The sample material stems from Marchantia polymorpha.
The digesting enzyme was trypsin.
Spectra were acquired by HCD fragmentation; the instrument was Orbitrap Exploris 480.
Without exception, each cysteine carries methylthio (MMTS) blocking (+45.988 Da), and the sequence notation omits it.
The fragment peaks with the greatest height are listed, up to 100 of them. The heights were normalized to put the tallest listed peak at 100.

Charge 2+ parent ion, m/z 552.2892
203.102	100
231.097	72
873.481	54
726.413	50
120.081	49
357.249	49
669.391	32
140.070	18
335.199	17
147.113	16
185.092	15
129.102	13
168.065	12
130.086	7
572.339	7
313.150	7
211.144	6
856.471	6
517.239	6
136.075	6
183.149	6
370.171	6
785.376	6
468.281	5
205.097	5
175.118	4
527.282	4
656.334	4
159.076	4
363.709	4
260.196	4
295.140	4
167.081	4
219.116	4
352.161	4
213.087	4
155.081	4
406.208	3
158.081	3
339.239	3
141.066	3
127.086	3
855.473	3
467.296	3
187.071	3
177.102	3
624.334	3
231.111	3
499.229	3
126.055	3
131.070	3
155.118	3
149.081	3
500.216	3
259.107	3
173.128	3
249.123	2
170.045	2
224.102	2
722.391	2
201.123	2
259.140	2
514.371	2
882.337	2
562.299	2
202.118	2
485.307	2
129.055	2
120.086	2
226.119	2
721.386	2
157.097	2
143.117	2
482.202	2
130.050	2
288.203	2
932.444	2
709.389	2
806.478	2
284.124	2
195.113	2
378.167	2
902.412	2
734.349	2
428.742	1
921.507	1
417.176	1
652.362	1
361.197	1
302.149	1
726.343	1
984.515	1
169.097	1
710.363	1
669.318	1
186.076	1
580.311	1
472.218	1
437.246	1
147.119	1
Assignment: TEFGPSQPLK (high)
Theoretical neutral mass: 1102.5659 Da | Precursor mass error: -1.8 ppm | Intensity explained: 76% | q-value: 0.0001 | Protein's organism: Marchantia polymorpha | Observed mass: 1102.564 Da
Peak labels:
- 147.113: y1 +K
- 260.196: y2 +L
- 357.249: y3 +P
- 485.307: y4 +Q
- 572.339: y5 +S
- 669.391: y6 +P
- 335.199: y6(2+)
- 726.413: y7 +G
- 363.709: y7(2+)
- 873.481: y8 +F
- 437.246: y8(2+)
- 231.097: b2 +TE
- 378.167: b3 +F
- 129.102: y1-H2O
- 130.086: y1-NH3
- 339.239: y3-H2O
- 467.296: y4-H2O
- 468.281: y4-NH3
- 652.362: y6-NH3
- 709.389: y7-NH3
- 855.473: y8-H2O
- 984.515: y9-H2O
- 213.087: b2-H2O
- 417.176: b4-H2O
- 203.102: a2
- 127.086: int. GP-CO
- 155.081: int. GP
- 157.097: int. PS-CO
- 167.081: int. PS-H2O
- 177.102: int. FG-CO
- 183.149: int. PL-CO
- 185.092: int. PS
- 205.097: int. FG
- 211.144: int. PL
- 226.119: int. QP
- 295.140: int. PSQ-H2O
- 302.149: int. FGP
- 313.150: int. PSQ
- 370.171: int. GPSQ
- 120.081: immonium F